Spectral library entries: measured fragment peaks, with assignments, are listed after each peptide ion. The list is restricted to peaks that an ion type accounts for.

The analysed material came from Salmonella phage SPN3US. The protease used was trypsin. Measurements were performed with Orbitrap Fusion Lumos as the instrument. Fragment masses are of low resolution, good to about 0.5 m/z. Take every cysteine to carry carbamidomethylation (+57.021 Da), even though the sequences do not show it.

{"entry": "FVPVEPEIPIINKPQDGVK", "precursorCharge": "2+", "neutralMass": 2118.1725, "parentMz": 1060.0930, "mz_array": [129.1,147.1,219.3,246.2,303.2,326.2,344.3,425.3,544.4,604.9,643.4,644.4,661.5,771.4,774.5,885.4,937.1,998.6,1208.7,1209.7], "intensity_array": [280,212,248,180,126,999,115,87,102,217,535,124,110,141,235,220,317,211,738,143], "assignment": ["y1-H2O","y1","a2","y2","y3","b3-H2O","b3","b4-H2O","a5","y11(2+)","y6","y6 13C","y12(2+)","y7","y14(2+)","y8","y17(2+)","y9","y11","y11 13C"]}
Confidence: secure

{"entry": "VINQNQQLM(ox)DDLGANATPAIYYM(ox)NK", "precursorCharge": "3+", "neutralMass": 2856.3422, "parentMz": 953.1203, "mz_array": [129.1,147.2,185.2,213.3,243.1,286.2,299.3,327.3,408.3,455.3,508.4,553.2,569.5,571.3,572.3,697.3,734.4,735.5,825.4,847.5,918.4,938.6,1015.6,1016.5,1116.6], "intensity_array": [387,235,593,407,399,493,240,233,283,209,475,191,224,492,198,269,582,207,213,266,181,275,999,447,232], "assignment": ["y1-H2O","y1","a2","b2","y2-H2O","y4(2+)","a3","b3","y3","b4","y8(2+)","y4-H2O","b5","y4","y4 13C","b6","y5","y5 13C","b7","y6","y7","b8","y8","y8 13C","y9"]}
Confidence: secure